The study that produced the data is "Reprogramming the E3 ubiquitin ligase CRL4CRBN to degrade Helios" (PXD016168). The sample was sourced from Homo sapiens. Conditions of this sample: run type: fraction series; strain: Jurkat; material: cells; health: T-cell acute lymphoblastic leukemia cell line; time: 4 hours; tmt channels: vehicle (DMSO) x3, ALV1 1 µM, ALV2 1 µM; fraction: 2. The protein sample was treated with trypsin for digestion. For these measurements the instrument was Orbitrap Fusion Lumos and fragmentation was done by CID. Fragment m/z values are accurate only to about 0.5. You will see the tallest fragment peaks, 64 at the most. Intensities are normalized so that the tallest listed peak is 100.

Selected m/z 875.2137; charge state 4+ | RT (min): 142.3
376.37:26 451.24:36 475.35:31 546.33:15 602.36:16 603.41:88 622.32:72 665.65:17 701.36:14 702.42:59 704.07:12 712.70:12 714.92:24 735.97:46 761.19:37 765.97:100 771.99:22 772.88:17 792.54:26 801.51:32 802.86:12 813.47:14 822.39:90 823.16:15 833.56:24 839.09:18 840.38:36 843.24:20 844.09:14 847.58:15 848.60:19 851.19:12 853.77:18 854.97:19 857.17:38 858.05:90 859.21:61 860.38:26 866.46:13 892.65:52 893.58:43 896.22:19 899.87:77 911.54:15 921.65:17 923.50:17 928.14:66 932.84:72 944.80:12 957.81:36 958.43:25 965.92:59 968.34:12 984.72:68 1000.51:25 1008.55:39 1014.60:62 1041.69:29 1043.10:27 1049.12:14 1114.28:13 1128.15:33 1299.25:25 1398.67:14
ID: [TMT6plex]-RLEASDGGLDSAELAAELGM[Oxidation]EHQAVVGAVK[TMT6plex], probability 0.99
Modified residues: a TMT 6/10/11-plex tag on the N-terminus, oxidation on M20 and a TMT 6/10/11-plex tag on K30 | Monoisotopic mass: 3496.8237 Da | Precursor error: +0.6 ppm | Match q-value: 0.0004 | Order not fixed by the main ion series: R1-D6, G8-D10, S11-A12, A16-E17, M20-H22, Q23-A24
Peak assignments:
765.97 b13++
822.39 b14++
858.05 b15++
603.41 y4
899.87 b24+++
932.84 b25+++
622.32 b10++
984.72 y17++
928.14 y16++
1014.60 b18++
702.42 y5
965.92 b26+++
892.65 y15++
735.97 y12++
1008.55 b28+++
451.24 b6++
957.81 b17++ or y27+++
1128.15 y20++
801.51 y6
475.35 y2
1041.69 b29+++
1043.10 b19++
376.37 y1
792.54 y13++
1000.51 y8
1299.25 y24++
833.56 b22+++
847.58 y23+++
546.33 y3
1049.12 y18++
701.36 b12++
1398.67 b25++
866.46 y24+++